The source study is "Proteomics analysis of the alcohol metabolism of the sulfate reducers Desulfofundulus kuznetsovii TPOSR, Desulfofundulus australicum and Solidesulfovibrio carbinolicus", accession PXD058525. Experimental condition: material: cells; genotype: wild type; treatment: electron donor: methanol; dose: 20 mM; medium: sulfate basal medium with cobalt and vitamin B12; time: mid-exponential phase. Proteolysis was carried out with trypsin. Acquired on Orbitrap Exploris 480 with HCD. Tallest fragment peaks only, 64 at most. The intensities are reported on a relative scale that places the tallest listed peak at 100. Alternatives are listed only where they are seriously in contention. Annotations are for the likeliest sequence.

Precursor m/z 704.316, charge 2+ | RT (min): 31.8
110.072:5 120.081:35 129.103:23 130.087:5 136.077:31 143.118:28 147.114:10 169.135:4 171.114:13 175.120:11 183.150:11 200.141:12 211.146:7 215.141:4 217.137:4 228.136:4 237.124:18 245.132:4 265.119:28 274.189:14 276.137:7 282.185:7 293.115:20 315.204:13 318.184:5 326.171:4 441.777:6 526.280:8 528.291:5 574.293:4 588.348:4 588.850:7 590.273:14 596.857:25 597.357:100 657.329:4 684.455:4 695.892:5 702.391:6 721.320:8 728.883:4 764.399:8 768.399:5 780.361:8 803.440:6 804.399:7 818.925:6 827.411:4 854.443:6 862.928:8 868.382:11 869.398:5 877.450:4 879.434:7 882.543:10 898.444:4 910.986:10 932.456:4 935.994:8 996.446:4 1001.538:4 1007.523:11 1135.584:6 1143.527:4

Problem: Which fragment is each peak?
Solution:
ion	m/z
y1+	175.120
y5+	590.273
y6+	721.320
y7+	868.382
y8+	996.446
y9+	1143.527
b2+	265.119
a2+	237.124
immonium F	120.081
immonium Y	136.077

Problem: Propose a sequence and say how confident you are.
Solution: TYFQFMPNM(ox)GR [confident, 98%]